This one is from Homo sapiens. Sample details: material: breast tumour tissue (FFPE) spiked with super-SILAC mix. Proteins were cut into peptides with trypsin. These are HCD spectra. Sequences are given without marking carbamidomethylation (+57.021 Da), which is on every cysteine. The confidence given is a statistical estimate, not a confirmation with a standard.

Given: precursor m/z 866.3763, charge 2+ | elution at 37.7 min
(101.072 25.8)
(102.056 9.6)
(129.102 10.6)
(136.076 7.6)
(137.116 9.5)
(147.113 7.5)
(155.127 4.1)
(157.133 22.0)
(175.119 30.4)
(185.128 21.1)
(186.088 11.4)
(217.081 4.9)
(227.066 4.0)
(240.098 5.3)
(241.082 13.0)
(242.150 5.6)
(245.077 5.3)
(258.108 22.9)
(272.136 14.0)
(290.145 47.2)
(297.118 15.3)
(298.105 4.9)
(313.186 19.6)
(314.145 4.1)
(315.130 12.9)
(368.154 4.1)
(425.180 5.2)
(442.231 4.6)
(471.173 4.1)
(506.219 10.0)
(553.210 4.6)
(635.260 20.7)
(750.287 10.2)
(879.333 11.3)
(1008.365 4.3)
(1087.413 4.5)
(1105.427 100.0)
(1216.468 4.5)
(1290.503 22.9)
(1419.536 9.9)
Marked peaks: [(101.072, "immonium Q"), (102.056, "immonium E"), (157.133, "a2"), (175.119, "y1"), (185.128, "b2"), (186.088, "internal-GQ"), (217.081, "internal-TD"), (227.066, "internal-ED-H2O"), (240.098, "internal-QE-H2O"), (242.150, "internal-LQ"), (245.077, "internal-ED"), (258.108, "internal-QE"), (272.136, "y2-H2O"), (290.145, "y2"), (297.118, "internal-QEG-H2O"), (313.186, "b3"), (315.130, "internal-QEG"), (442.231, "b4"), (471.173, "internal-PEED"), (506.219, "y4"), (553.210, "y9++"), (635.260, "y5"), (750.287, "y6"), (879.333, "y7"), (1008.365, "y8"), (1087.413, "y9-H2O"), (1105.427, "y9"), (1216.468, "y10-NH3"), (1290.503, "y11"), (1419.536, "y12")]
Sequence: ALQEGQPEEDETDDR (confidence 0.99)
Modifications: none
Elemental formula: C68H106N20O33
Theoretical neutral mass: 1730.7231 Da
Precursor mass error: +8.6 ppm
Matched intensity: 87%
Source protein: Leukocyte receptor cluster member 1 (LENG1, Q96BZ8)
Protein's organism: Homo sapiens
Precursor neutral mass: 1730.738 Da